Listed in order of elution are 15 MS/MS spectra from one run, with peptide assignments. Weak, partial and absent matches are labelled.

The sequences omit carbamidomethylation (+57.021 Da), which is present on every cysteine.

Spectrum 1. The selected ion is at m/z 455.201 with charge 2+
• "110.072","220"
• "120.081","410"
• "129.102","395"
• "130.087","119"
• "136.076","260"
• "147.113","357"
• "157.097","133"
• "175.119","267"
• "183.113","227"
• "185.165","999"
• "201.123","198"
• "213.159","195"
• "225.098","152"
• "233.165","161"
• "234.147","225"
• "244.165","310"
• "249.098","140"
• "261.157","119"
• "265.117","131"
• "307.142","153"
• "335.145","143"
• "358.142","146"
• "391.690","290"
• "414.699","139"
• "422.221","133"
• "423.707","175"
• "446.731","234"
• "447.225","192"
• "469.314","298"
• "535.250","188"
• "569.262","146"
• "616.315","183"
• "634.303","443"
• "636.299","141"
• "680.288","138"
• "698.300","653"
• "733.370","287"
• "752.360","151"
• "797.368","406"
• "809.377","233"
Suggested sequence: SGETWDSK, probability 90%
Mods: none | Formula: C38H56N10O16 | Observed mass: 908.387 Da | Order taken from the database: S1-E3, W5-D6
Peak annotations: 129.102 = y1-H2O, 147.113 = y1, 234.147 = y2, 535.250 = y4, 636.299 = y5, 130.087 = y1-NH3

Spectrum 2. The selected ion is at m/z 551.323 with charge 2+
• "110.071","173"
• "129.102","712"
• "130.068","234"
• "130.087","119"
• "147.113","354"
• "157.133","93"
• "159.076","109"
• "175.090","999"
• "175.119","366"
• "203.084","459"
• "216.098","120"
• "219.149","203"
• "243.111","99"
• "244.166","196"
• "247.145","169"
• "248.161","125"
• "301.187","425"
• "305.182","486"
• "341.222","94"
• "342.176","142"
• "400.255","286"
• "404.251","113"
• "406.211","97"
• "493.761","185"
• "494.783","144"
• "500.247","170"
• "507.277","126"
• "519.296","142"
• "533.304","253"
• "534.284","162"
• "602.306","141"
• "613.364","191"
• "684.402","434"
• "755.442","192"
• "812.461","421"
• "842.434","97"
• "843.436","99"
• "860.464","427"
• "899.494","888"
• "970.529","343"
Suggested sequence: LKNQVIQMK, probability 90%
Mods: none | Formula: C48H88N14O13S | Observed mass: 1100.631 Da | Order taken from the database: N3-V5, Q7-M8
Peak annotations: 129.102 = y1-H2O, 860.464 = y7, 147.113 = y1, 494.783 = y8^2, 519.296 = y4, 130.087 = y1-NH3, 843.436 = y7-NH3, 406.211 = y3

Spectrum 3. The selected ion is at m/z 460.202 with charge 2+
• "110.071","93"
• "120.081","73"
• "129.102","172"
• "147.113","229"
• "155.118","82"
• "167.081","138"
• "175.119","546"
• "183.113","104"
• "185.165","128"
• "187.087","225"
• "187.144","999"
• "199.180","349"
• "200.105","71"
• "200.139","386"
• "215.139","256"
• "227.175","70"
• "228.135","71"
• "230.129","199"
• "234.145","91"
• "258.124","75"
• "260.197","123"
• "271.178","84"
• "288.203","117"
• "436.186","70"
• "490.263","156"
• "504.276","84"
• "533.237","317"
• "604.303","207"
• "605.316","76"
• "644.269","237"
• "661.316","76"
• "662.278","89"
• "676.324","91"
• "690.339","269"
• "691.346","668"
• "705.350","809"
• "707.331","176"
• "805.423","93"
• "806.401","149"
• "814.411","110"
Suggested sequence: AWEPCEK, probability 90%
Mods: only the fixed ones | Formula: C40H58N10O13S | Observed mass: 918.389 Da | Order taken from the database: A1-W2, C5-E6
Peak annotations: 533.237 = y4, 644.269 = y5-H2O, 147.113 = y1, 230.129 = a2, 129.102 = y1-H2O, 662.278 = y5, 258.124 = b2, 436.186 = y3

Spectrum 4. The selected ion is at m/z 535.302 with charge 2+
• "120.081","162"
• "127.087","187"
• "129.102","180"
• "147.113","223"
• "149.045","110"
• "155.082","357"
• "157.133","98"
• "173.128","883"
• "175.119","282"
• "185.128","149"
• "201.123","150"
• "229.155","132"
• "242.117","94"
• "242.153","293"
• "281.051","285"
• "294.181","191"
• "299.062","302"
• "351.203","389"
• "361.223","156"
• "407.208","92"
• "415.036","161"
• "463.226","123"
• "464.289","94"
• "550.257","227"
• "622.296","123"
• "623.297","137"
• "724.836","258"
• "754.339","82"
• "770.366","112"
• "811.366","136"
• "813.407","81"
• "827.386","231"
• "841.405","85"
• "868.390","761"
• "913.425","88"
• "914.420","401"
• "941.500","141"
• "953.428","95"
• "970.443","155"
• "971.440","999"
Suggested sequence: KGEDVLGPVR, probability 60%
Observed mass: 1068.589 Da
Peak annotations: 175.119 = y1, 941.500 = y9

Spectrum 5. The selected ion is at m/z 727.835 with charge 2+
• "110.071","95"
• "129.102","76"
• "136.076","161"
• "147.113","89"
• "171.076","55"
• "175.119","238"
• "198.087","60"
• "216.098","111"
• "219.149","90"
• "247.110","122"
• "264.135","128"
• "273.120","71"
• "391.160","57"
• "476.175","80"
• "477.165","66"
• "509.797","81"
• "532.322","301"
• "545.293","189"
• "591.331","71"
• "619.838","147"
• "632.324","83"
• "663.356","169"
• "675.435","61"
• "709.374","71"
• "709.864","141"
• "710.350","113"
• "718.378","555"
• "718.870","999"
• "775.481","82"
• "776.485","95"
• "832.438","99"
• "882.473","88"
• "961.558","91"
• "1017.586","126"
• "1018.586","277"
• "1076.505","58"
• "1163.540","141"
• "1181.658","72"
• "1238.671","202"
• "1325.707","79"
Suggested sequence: QYSDELSSPATEK, probability 99%
Mods: none | Formula: C61H95N15O26 | Observed mass: 1453.655 Da | Order taken from the database: Q1-Y2, D4-E5, L6-S7, P9-E12
Peak annotations: 545.293 = y5, 136.076 = imm(Y), 1163.540 = y11, 264.135 = a2, 832.438 = y8, 147.113 = y1, 632.324 = y6, 476.175 = b4-H2O, 129.102 = y1-H2O, 477.165 = b4-NH3, 1076.505 = y10

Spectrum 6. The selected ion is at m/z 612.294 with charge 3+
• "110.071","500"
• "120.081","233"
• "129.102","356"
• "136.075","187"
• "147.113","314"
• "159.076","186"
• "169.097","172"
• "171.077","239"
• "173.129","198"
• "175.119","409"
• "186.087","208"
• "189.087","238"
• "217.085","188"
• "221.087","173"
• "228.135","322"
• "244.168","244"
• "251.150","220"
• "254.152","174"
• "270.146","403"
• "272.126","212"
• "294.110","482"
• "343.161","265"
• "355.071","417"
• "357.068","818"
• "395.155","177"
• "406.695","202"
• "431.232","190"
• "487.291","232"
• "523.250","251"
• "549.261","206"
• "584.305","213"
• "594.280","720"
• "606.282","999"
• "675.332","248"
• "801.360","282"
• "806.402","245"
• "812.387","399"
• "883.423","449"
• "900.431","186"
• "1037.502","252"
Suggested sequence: KLEGEDEVESLGAESSR, probability 90%
Mods: none | Formula: C74H123N21O33 | Observed mass: 1833.860 Da | Order taken from the database: K1-E7, S10-L11, A13-S16
Peak annotations: 606.282 = y6, 175.119 = y1, 270.146 = b5-H2O^2, 801.360 = b7, 806.402 = y8, 549.261 = y5, 900.431 = b8

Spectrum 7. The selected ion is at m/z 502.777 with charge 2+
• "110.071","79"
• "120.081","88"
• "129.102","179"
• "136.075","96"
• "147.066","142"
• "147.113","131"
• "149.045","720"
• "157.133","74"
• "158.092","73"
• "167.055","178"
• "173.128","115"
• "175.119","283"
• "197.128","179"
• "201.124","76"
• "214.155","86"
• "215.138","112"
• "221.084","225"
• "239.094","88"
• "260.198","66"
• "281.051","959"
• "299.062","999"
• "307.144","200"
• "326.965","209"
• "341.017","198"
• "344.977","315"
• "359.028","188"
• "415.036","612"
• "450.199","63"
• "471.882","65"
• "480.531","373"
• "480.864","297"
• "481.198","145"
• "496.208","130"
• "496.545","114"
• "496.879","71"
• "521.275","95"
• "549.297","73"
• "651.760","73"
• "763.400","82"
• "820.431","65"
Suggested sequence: QIEITICK, probability 90%
Mods: only the fixed ones | Formula: C43H77N11O14S | Observed mass: 1003.539 Da | Order taken from the database: Q1-I2, E3-I4, T5-I6
Peak annotations: 307.144 = y2, 129.102 = y1-H2O, 147.113 = y1, 521.275 = y4, 214.155 = a2, 763.400 = y6

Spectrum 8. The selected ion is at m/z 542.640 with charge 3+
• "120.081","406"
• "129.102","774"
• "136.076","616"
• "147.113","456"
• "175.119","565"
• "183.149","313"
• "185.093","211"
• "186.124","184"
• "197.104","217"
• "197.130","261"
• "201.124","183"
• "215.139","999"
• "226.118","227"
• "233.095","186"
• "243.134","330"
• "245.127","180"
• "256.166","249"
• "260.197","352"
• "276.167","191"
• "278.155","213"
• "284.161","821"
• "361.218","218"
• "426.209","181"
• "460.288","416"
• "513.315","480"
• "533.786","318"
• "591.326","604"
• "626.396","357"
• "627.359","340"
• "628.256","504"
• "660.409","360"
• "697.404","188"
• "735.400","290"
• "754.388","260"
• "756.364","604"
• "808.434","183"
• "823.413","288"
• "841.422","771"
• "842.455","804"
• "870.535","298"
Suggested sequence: GRPDSDKPIGVLLMK, probability 90%
Mods: none | Formula: C71H124N20O21S | Observed mass: 1624.898 Da | Order taken from the database: G1-D4, S5-K7, P8-I9, G10-L13
Peak annotations: 129.102 = y1-H2O, 756.364 = b7, 147.113 = y1, 660.409 = y6, 870.535 = y8, 197.104 = b2-NH3, 278.155 = y2, 426.209 = b4

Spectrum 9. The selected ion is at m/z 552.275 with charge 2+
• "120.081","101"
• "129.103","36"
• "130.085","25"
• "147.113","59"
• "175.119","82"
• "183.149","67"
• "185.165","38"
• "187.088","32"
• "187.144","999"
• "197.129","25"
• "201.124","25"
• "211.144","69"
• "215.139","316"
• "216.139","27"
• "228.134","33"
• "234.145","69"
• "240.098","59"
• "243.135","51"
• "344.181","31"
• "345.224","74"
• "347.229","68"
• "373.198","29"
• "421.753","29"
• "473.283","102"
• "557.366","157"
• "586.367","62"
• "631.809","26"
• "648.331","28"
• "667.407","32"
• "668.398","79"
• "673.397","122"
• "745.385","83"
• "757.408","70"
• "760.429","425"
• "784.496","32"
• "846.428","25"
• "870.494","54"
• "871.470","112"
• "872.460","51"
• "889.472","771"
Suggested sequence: EQTPWDSIK, probability 90%
Mods: none | Formula: C49H74N12O17 | Observed mass: 1102.535 Da | Order taken from the database: E1-Q2, W5-D6, S7-I8
Peak annotations: 745.385 = y6, 347.229 = y3, 240.098 = b2-H2O, 147.113 = y1, 129.103 = y1-H2O, 373.198 = y6^2, 648.331 = y5, 846.428 = y7, 130.085 = y1-NH3
Another precursor seems to contribute: KKELEEIVQPIISK (3+, m/z 552.00): 234.145 = y2, 557.366 = y5, 757.408 = b6, 784.496 = y7, 870.494 = b7

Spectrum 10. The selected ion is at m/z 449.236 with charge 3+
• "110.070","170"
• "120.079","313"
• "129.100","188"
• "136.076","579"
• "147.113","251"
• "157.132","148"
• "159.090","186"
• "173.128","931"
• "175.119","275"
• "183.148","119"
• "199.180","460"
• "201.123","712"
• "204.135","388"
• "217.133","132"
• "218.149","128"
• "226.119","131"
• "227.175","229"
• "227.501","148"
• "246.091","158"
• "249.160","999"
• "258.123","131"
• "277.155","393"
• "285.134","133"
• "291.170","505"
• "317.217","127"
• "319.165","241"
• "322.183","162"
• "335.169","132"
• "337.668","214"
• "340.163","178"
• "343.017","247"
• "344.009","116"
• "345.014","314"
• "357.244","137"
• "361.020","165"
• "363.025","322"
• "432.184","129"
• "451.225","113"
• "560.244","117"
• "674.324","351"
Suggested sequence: LIAWTSPQNMGK, probability 90%
Mods: none | Formula: C60H96N16O17S | Observed mass: 1344.686 Da | Order taken from the database: A3-S6, P7-N9
Peak annotations: 199.180 = a2, 204.135 = y2, 674.324 = y6, 147.113 = y1, 227.175 = b2, 337.668 = y6^2, 129.100 = y1-H2O, 159.090 = imm(W), 340.163 = internal PQN, 335.169 = y3, 432.184 = y4-NH3, 560.244 = y5-NH3

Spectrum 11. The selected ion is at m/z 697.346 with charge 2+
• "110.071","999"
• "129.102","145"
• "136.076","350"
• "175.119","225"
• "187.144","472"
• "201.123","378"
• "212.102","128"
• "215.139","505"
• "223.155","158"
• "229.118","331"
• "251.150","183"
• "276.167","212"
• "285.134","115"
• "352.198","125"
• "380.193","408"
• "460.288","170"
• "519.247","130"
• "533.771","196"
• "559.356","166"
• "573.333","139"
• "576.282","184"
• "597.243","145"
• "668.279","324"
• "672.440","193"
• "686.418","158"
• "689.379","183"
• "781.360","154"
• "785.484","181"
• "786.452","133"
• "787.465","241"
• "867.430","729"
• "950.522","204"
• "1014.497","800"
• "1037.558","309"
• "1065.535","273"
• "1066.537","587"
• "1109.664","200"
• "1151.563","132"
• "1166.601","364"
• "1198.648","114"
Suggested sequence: [Acetyl]-SLHFGSQVFSSR, probability 90%
Mods: acetylation on the N-terminus | Formula: C62H92N18O19 | Observed mass: 1392.677 Da | Order taken from the database: S1-L2, G5-S11
Peak annotations: 110.071 = imm(H), 1014.497 = y9, 867.430 = y8, 215.139 = a2, 380.193 = b3, 175.119 = y1, 576.282 = y10^2, 781.360 = b7-H2O, 1151.563 = y10, 352.198 = a3
Another precursor seems to contribute: VEESYDLVATLR (2+, m/z 697.86): 229.118 = b2, 460.288 = y4, 559.356 = y5, 672.440 = y6, 787.465 = y7, 1037.558 = y9, 1166.601 = y10

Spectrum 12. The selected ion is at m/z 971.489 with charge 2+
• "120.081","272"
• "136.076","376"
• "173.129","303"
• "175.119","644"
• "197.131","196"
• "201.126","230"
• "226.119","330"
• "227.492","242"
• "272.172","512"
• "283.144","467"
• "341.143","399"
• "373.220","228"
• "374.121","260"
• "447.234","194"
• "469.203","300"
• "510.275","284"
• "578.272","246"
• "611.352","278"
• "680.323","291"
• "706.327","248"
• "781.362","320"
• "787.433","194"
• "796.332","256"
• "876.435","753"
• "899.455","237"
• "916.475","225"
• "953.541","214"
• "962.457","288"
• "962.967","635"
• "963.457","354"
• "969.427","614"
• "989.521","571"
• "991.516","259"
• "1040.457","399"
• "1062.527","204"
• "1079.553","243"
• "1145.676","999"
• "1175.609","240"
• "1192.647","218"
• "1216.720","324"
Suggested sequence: SLNSANYLYEVMERPR, probability 90%
Mods: none | Formula: C84H132N24O27S | Observed mass: 1940.963 Da | Order taken from the database: S1-L2, N3-Y7, V11-R14
Peak annotations: 175.119 = y1, 962.967 = parent-NH3^2, 272.172 = y2, 136.076 = imm(Y), 173.129 = a2, 1079.553 = y8, 1175.609 = y9-NH3, 899.455 = y7-NH3, 201.126 = b2, 916.475 = y7, 1192.647 = y9, 1062.527 = y8-NH3, 787.433 = y6

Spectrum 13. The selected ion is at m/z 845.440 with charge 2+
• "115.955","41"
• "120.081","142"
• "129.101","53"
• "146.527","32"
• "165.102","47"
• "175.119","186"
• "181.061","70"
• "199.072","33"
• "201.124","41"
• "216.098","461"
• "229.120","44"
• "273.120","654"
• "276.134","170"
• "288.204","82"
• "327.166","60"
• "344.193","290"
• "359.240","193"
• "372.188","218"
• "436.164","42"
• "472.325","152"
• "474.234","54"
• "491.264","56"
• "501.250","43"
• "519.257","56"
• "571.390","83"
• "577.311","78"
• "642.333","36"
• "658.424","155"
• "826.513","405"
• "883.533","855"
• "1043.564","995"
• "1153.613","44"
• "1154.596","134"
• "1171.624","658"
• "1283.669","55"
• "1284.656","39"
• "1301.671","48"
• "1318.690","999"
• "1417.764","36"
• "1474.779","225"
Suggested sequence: SQGVFQCGPASVIAIR, probability 99%
Mods: only the fixed ones | Formula: C73H120N22O22S | Observed mass: 1688.865 Da | Order taken from the database: S1-Q2, P9-A10
Peak annotations: 1318.690 = y12, 1043.564 = y10, 883.533 = y9, 1171.624 = y11, 273.120 = b3, 216.098 = b2, 826.513 = y8, 344.193 = a4, 1474.779 = y14, 372.188 = b4, 359.240 = y3, 175.119 = y1, 276.134 = internal FQ, 658.424 = y6, 472.325 = y4, 120.081 = imm(F), 1154.596 = y11-NH3, 571.390 = y5, 288.204 = y2, 577.311 = y11-H2O^2, 491.264 = a5, 519.257 = b5, 1301.671 = y12-NH3, 1153.613 = y11-H2O, 501.250 = b5-H2O, 436.164 = internal FQC, 1417.764 = y13, 199.072 = b2-NH3

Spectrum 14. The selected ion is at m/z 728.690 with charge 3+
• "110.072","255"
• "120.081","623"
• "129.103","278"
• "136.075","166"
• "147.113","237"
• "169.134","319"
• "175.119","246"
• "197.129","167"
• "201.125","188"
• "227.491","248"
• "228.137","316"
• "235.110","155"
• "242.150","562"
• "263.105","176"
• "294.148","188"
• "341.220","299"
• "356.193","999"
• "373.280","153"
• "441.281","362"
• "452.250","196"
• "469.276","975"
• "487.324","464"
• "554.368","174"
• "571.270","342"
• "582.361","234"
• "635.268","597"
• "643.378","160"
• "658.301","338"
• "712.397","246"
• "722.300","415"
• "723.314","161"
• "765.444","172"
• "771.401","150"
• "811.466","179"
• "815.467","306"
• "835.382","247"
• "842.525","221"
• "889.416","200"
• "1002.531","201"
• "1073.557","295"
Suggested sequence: VKENIQVFDFELSPEDM[Oxidation]K, probability 90%
Mods: oxidation on M17 | Formula: C97H150N22O33S | Observed mass: 2183.048 Da | Order taken from the database: V1-Q6, F8-D9, F10-E11, P14-D16
Peak annotations: 356.193 = internal NIQ, 120.081 = imm(F), 635.268 = y5, 722.300 = y6, 571.270 = y5-CH4SO, 658.301 = y6-CH4SO, 341.220 = internal IQV, 1073.557 = b9, 129.103 = y1-H2O, 835.382 = y7, 712.397 = b6, 147.113 = y1, 294.148 = y2, 811.466 = b7

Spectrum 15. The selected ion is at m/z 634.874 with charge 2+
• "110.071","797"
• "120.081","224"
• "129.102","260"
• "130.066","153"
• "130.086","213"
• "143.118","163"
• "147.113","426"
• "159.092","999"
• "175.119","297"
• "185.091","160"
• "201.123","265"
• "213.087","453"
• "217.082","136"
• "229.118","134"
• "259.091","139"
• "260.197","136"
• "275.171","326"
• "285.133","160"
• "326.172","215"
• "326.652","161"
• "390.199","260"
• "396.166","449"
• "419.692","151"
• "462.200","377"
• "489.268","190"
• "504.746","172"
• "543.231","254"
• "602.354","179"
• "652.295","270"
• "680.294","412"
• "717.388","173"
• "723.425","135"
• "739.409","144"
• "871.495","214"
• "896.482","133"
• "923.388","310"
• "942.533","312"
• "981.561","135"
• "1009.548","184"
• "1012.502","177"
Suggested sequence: [Acetyl]-MEVLRPQLIK, probability 70% / QRLNAAQNLIK, probability 15%
More than one peptide fits the precursor and some of the fragments.
Observed mass: 1267.733 Da
Peak annotations for the first candidate: 147.113 = y1, 129.102 = y1-H2O, 130.086 = y1-NH3, 1009.548 = b8, 260.197 = y2, 981.561 = a8, 896.482 = b7

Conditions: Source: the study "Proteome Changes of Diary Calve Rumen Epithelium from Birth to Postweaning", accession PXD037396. Material from Bos taurus was analysed. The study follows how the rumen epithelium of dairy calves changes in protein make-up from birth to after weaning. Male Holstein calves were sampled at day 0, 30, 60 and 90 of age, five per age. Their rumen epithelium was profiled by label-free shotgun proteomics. Rumen epithelium ground in liquid nitrogen, lysed in urea buffer, reduced, alkylated, acetone precipitated, trypsin digested and C18 desalted. Label-free nanoLC-MS/MS on a C18 column with a Q Exactive HF, data-dependent top-40 HCD. Sample conditions: strain: Holstein; material: rumen epithelium. Enzymatic digestion was performed using trypsin. The peptide ions were fragmented by HCD; the mass spectrometer was Q Exactive HF.